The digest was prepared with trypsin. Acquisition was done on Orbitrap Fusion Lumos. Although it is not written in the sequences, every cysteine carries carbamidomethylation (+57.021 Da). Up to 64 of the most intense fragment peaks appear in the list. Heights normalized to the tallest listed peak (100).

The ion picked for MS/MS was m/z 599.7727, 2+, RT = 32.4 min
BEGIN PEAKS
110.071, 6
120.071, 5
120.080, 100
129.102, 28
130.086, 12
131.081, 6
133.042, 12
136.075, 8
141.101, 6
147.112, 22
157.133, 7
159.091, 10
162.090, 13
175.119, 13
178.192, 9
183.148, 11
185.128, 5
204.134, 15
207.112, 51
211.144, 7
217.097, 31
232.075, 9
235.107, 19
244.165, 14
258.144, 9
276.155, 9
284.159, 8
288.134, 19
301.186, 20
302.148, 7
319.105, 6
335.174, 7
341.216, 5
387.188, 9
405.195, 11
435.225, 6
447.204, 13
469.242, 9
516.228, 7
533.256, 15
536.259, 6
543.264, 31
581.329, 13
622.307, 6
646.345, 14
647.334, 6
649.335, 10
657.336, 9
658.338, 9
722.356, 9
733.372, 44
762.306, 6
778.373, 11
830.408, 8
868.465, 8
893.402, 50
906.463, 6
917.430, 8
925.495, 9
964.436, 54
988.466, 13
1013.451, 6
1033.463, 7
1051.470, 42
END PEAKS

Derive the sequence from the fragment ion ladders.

The precursor has m/z 599.7727 and charge 2+, which gives a neutral mass of 1197.531 Da.

Series: y; read from: C-terminus; start: water plus a proton (19.018):
y1 147.112: +128.094 = K
y2 276.155: +129.043 = E
y3 405.195: +129.040 = E
y4 533.256: +128.061 = Q
y5 646.345: +113.089 = L/I
y6 733.372: +87.027 = S
y7 893.402: +160.030 = C(+57.02)
y8 964.436: +71.034 = A
y9 1051.470: +87.034 = S
Last y ion to whole peptide (MH+): 147.07 = F

The matched peptide is FSACSLQEEK, calculated mass 1197.534 Da. The ladders do not distinguish L from I.

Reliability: secure, 99%
Peak labels:
m/z 120.080: imm(F)
m/z 129.102: y1-H2O+
m/z 130.086: y1-NH3+
m/z 133.042: imm(C(cam))
m/z 147.112: y1+
m/z 207.112: a2+
m/z 217.097: b2-H2O+
m/z 232.075: internal AC
m/z 235.107: b2+
m/z 258.144: y2-H2O+
m/z 276.155: y2+
m/z 288.134: b3-H2O+
m/z 319.105: internal SAC
m/z 387.188: y3-H2O+
m/z 405.195: y3+
m/z 447.204: y7++
m/z 516.228: y4-NH3+
m/z 533.256: y4+
m/z 646.345: y5+
m/z 733.372: y6+
m/z 893.402: y7+
m/z 964.436: y8+
m/z 1033.463: y9-H2O+
m/z 1051.470: y9+